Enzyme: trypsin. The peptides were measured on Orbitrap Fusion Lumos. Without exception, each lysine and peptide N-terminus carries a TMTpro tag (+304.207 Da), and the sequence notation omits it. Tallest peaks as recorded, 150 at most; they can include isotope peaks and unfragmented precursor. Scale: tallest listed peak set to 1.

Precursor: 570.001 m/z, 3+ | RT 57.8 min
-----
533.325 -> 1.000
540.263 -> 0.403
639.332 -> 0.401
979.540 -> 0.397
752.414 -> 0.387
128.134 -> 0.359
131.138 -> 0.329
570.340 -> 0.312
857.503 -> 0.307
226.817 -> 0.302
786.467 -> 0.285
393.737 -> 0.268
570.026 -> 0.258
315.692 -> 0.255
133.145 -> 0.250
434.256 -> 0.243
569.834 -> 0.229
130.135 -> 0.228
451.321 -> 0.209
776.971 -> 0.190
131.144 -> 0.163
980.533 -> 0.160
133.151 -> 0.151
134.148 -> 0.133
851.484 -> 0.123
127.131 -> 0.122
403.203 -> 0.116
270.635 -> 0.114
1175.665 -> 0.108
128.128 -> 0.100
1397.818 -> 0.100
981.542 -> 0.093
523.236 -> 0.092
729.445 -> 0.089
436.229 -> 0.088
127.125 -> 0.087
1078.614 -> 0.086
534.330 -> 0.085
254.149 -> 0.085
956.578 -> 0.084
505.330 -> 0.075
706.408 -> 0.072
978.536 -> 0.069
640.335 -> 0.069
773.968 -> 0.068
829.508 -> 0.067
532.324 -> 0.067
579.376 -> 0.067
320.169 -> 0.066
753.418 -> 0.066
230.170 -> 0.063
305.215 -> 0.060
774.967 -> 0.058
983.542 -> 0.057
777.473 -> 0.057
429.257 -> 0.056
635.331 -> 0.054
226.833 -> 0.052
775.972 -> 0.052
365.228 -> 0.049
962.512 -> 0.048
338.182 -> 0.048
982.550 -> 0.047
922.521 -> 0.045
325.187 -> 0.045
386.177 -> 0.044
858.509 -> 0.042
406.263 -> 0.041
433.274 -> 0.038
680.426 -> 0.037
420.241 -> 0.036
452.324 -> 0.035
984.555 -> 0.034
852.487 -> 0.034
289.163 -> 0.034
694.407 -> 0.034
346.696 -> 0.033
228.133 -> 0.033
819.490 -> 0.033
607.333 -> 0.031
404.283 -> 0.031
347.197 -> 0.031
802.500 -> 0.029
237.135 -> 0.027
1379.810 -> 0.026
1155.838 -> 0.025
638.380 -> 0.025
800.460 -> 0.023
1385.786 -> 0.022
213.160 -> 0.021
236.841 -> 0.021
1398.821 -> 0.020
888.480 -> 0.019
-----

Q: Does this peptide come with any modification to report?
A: No modification to report.

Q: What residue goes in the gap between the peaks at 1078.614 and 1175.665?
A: Gap: 97.051 | Match: proline (P) | Residue mass: 97.053

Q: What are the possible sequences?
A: EVPVGAVLVHNNR - confident, 99%

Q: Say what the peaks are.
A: 127.125 reporter, 127.131 reporter, 128.128 reporter, 128.134 reporter, 130.135 reporter, 131.138 reporter, 131.144 reporter, 133.145 reporter, 133.151 reporter, 134.148 reporter, 213.160 internal VL, 228.133 internal VGA, 237.135 internal VH, 254.149 internal PVG, 270.635 y4^2+, 289.163 y2, 305.215 intact tag, 320.169 y5^2+, 325.187 internal PVGA, 386.177 y3-NH3, 403.203 y3, 406.263 a1, 434.256 b1, 505.330 a2, 523.236 y4-NH3, 533.325 b2, 534.330 b2 isotope, 540.263 y4, 639.332 y5, 640.335 y5 isotope, 729.445 b4, 752.414 y6, 753.418 y6 isotope, 786.467 b5, 829.508 a6, 851.484 y7, 852.487 y7 isotope, 857.503 b6, 858.509 b6 isotope, 922.521 y8, 956.578 b7, 962.512 y9-NH3, 979.540 y9, 1078.614 y10, 1175.665 y11

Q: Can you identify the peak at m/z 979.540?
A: Ion: y9. m/z: 979.540. Corresponds to the last 9 residues (GAVLVHNNR), charge 1+.